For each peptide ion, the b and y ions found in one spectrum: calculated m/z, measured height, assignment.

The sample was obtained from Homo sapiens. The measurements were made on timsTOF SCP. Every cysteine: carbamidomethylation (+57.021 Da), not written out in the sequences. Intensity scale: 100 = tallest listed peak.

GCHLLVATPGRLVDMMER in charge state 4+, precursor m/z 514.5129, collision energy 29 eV
355.118 55 b3
435.202 30 y3
468.202 100 b4
525.265 73 y8++
553.776 57 y9++
566.242 22 y4
581.286 60 b5
602.302 55 y10++
638.353 37 b12++
652.826 72 y11++
680.355 66 b6
681.269 44 y5
688.345 21 y12++
751.392 10 b7
780.338 54 y6
852.440 21 b8

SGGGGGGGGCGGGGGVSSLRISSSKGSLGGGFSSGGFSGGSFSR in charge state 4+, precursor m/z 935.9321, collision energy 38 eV
262.151 42 y2
349.167 44 y7++
409.219 73 y3
430.168 42 b7
487.190 100 b8
496.251 54 y4
553.273 71 y5
610.294 8 y6
697.310 58 y15++
697.326 22 y7
704.242 49 b10
766.337 28 b20++
782.363 35 y17++
844.395 54 y8
866.395 56 b22++
958.438 21 y10
961.953 38 y21++
1017.474 8 b25++
1045.470 32 y11
1132.502 37 y12

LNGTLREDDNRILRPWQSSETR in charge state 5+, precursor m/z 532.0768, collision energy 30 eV
276.167 68 y2
492.241 74 y4
495.736 74 y8++
573.786 19 y9++
579.273 100 y5
630.328 60 y10++
686.870 69 y11++
707.332 42 y6
899.458 47 b8
990.464 57 y8

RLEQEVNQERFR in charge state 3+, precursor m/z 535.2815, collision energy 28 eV
239.648 49 y3++
304.169 57 y4++
322.187 30 y2
378.206 86 b6++
399.235 92 b3
425.220 64 y6++
474.754 31 y7++
478.288 31 y3
527.294 40 b4
603.305 38 y9++
607.331 38 y4
641.829 40 b10++
656.336 100 b5
667.826 51 y10++
715.363 63 b11++
724.368 41 y11++
735.390 19 y5
755.405 7 b6

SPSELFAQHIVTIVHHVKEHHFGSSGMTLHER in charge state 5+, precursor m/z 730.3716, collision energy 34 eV
272.124 49 b3
304.162 58 y2
401.167 84 b4
422.211 74 y7++
441.220 42 y3
499.241 42 b9++
514.251 53 b5
537.753 54 y10++
554.305 69 y4
555.783 58 b10++
605.317 47 b11++
611.288 66 y11++
655.352 75 y5
661.319 32 b6
679.817 93 y12++
712.383 57 b13++
732.356 54 b7
786.393 52 y6
812.868 79 y14++
830.446 58 b15++
843.414 93 y7
860.415 22 b8
876.915 70 y15++
926.450 60 y16++
930.446 45 y8
997.474 8 b9
1017.478 41 y9
1063.509 100 y18++
1074.500 39 y10
1221.568 17 y11

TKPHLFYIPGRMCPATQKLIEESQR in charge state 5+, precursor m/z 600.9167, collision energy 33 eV
232.634 27 b4++
303.178 33 y2
362.711 47 b6++
381.193 63 y6++
390.210 100 y3
444.242 48 b7++
464.262 39 b4
501.783 61 y8++
519.252 78 y4
549.311 56 b9++
577.346 61 b5
616.336 64 y10++
648.295 96 y5
724.414 21 b6
761.379 70 y6
801.408 67 b13++
874.463 33 y7
885.453 50 b15++
887.477 33 b7
1000.561 26 b8
1001.004 47 y17++
1002.558 21 y8

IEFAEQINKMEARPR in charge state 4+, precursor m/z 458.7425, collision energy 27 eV
444.248 77 y7++
499.310 53 y4
557.811 20 y9++
590.282 58 b5
621.840 74 y10++
628.353 38 y5
686.362 78 y11++
718.341 23 b6
721.880 100 y12++
759.393 28 y6
887.488 57 y7